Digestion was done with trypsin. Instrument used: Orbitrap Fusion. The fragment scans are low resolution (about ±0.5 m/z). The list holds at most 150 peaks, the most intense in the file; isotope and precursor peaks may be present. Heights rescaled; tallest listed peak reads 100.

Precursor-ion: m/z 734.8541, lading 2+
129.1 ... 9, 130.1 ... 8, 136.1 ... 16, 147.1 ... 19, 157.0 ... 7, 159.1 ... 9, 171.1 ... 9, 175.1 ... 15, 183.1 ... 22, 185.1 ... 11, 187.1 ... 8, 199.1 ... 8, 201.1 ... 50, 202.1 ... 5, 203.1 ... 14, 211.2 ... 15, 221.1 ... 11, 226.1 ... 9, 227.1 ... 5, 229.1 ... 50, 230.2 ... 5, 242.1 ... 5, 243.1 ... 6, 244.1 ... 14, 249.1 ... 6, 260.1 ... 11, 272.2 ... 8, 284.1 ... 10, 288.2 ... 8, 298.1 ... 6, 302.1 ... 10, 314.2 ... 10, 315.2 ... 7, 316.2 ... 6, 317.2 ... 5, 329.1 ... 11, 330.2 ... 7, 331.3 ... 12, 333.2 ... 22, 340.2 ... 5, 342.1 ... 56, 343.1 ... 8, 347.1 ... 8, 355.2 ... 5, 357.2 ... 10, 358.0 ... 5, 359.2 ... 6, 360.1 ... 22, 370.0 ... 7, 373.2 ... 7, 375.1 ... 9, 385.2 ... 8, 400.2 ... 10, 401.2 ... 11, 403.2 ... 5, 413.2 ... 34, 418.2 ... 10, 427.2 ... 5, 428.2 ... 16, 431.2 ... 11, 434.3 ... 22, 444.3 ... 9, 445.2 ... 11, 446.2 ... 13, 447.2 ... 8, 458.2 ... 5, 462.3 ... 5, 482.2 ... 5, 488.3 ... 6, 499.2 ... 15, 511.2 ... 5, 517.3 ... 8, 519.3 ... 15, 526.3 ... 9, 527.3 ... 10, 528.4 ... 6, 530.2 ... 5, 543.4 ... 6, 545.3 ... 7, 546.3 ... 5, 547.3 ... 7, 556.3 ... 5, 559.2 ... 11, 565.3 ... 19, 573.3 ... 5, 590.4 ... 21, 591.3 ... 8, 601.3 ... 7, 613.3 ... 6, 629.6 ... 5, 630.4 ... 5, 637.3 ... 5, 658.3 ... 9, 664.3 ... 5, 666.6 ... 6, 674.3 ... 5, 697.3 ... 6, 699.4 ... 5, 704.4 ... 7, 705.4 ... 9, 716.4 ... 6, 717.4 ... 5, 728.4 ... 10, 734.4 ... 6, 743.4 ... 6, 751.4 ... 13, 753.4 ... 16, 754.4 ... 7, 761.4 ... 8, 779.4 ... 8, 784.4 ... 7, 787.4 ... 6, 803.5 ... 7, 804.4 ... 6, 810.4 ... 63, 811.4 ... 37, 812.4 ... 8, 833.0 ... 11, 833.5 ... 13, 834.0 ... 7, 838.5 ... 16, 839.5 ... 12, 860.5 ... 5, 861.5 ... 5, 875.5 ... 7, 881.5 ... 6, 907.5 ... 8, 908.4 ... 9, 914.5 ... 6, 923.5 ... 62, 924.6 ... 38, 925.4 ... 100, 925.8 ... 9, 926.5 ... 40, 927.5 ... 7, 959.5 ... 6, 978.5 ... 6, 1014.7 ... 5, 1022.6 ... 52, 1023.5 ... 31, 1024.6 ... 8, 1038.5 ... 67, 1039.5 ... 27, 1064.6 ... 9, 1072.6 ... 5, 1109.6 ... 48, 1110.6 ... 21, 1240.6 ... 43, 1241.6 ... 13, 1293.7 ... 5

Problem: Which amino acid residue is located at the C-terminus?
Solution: K (lysine).

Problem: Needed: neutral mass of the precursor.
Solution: 1467.694 Da, from (m/z − 1.00728) × 2.

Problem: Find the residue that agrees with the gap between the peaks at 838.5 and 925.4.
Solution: Gap: 86.9 | Match: serine (S) | Residue mass: 87.0

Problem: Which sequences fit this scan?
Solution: EVMALSSWMTWK
Confidence in the match: very high

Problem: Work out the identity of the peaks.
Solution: y1 at 147.1; y2 at 333.2; y3 at 434.3; y4 at 565.3; y5 at 751.4; y6 at 838.5; y7 at 925.4; y8 at 1038.5; y9 at 1109.6; y10 at 1240.6; b2 at 229.1; b3 at 360.1; b4 at 431.2; y1-H2O at 129.1; y4-H2O at 547.3; y7-NH3 at 908.4; b2-H2O at 211.2; b3-H2O at 342.1; b4-H2O at 413.2; b5-H2O at 526.3; b6-H2O at 613.3; a2 at 201.1; a4 at 403.2; imm. W at 159.1; y8 M+1 at 1039.5; y9 M+1 at 1110.6; y10 M+1 at 1241.6

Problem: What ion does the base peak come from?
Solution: m/z 925.4 is assigned as y7, that is, the last 7 residues (SSWMTWK), charge 1+.